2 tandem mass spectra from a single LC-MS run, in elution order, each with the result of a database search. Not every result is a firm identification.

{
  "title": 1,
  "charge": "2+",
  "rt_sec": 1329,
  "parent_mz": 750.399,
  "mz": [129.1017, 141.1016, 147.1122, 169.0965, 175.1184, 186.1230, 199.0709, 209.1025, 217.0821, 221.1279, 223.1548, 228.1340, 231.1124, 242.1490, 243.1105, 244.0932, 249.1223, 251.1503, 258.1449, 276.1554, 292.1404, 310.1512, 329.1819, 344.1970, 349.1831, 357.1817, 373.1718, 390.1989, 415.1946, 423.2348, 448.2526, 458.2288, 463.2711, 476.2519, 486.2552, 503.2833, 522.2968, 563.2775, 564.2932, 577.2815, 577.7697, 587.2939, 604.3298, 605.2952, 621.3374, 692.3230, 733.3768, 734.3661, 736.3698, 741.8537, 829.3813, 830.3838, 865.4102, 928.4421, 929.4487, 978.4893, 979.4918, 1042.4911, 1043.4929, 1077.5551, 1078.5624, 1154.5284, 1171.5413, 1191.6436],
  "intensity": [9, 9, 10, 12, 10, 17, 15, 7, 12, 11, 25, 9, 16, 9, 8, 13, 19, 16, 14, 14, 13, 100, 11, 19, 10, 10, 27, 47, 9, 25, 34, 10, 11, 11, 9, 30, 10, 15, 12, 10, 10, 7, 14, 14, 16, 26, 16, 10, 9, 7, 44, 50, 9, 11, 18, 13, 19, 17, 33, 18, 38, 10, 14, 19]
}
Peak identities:
* 147.11 = y1 +K
* 463.27 = y3 +K[Carbamidomethyl]M
* 621.34 = y5 +GT
* 736.37 = y6 +D
* 865.41 = y7 +E
* 978.49 = y8 +L
* 1077.56 = y9 +V
* 310.15 = b3 +TAH
* 423.23 = b4 +I
* 522.30 = b5 +V
* 129.10 = y1-H2O
* 292.14 = b3-H2O
Interpretation: TAHIVLEDGTK[Carbamidomethyl]MK
Probability: 0.70
Not ruled out: TAHIVLEDGTKM[Carbamidomethyl]K - 0.05

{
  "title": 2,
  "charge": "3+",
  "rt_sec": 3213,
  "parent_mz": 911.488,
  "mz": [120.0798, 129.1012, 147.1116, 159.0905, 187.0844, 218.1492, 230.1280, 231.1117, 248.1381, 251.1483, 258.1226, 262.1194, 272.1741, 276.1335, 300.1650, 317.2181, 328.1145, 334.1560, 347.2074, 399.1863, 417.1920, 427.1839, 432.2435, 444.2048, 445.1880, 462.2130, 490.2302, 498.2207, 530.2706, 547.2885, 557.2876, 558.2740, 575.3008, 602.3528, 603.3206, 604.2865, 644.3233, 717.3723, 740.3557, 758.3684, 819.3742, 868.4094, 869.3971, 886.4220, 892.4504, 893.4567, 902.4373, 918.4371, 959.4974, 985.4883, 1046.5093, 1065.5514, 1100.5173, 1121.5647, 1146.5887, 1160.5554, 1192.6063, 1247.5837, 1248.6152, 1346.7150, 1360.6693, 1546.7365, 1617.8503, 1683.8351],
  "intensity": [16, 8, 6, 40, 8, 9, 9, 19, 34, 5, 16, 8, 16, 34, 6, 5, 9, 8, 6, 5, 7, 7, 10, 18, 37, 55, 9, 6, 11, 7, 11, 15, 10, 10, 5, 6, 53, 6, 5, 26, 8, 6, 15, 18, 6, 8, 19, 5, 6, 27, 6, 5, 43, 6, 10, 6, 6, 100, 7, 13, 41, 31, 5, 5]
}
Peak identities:
* 602.35 = y5
* 1146.59 = y10
* 1346.72 = y12 +SL
* 1617.85 = y15 +SAI
* 959.50 = y18++ +N[Deamidated]NA
* 262.12 = b3 +FGG
* 490.23 = b5 +ID
* 603.32 = b6 +I
* 893.46 = y17-NH3++
* 187.08 = b2-H2O
* 120.08 = imm F
Interpretation: FGGIDILVN[Deamidated]NASAISLTNTLDTPTKR
Probability: 0.35
Not ruled out: FGGIDILVNN[Deamidated]ASAISLTNTLDTPTKR - 0.35

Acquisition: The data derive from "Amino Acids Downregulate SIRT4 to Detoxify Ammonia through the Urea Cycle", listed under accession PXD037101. Organism(s): Mus musculus. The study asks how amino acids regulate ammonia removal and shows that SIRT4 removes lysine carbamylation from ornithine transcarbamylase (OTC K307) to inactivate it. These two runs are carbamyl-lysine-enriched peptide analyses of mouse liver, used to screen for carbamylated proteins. Conditions of this sample: material: liver; extract: carbamyl-lysine peptide immunoenrichment. Enzymatic digestion was performed using trypsin. Precursors were fragmented using HCD; instrument: Orbitrap Fusion Lumos.